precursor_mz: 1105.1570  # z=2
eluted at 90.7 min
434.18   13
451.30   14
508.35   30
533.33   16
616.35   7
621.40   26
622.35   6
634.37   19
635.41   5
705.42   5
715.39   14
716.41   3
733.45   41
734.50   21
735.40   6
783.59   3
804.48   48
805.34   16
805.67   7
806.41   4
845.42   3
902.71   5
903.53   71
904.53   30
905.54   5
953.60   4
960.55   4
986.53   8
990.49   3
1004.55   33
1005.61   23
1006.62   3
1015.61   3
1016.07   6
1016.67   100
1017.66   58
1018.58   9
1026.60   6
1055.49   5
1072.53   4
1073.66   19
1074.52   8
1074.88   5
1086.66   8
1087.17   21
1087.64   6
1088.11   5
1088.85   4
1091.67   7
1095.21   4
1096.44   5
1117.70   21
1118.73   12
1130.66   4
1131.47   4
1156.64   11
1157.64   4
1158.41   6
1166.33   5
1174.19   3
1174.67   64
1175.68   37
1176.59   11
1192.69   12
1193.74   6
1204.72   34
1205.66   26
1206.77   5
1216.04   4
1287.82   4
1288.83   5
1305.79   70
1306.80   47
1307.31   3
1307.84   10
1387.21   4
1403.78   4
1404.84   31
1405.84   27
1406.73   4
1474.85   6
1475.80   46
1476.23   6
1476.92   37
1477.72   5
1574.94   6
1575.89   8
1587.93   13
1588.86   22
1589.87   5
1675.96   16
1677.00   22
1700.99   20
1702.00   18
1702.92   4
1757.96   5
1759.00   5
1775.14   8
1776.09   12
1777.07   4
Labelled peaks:
434.18	b1
451.30	y1
508.35	y2
533.33	b2
616.35	b3-H2O
621.40	y3
622.35	y3+i
634.37	b3
635.41	b3+i
705.42	a4
715.39	b4-H2O
716.41	b4-H2O+i
733.45	b4
734.50	y4
735.40	y4+i
804.48	b5
805.34	b5+i
903.53	b6
904.53	b6+i
986.53	b7-H2O
1004.55	b7
1005.61	b7+i
1016.67	y7
1017.66	y7+i
1073.66	b8-H2O
1074.52	b8-H2O+i
1091.67	b8
1117.70	y8
1118.73	y8+i
1174.67	b9-H2O
1175.68	b9-H2O+i
1192.69	b9
1193.74	b9+i
1204.72	y9
1205.66	y9+i
1287.82	y10-H2O
1288.83	y10-NH3
1305.79	y10
1306.80	y10+i
1403.78	b11
1404.84	y11
1405.84	y11+i
1474.85	b12
1475.80	y12
1574.94	y13
1587.93	b13
1675.96	y14
1700.99	b14
1702.00	b14+i
1757.96	b15
1759.00	b15+i
1775.14	y15
Proposed sequence: (+304.21)-EVTVAVTSTPNAILGK(+304.21) selected as M+1 [high]
Formula: C86[13C]14H172N20[15N]4O30
Explained intensity: 78%
Bond coverage: 14 of 15

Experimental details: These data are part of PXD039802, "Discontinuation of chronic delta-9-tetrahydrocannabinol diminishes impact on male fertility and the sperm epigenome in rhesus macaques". The sample is from Macaca mulatta. Conditions of this sample: run type: fraction series; material: seminal fluid; mixed conditions: pre-THC, moderate THC, heavy THC and post-discontinuation samples plus pooled reference. enzyme=trypsin. For these measurements the instrument was Orbitrap Fusion. Fragments were measured at unit resolution, so match them within 0.5 m/z.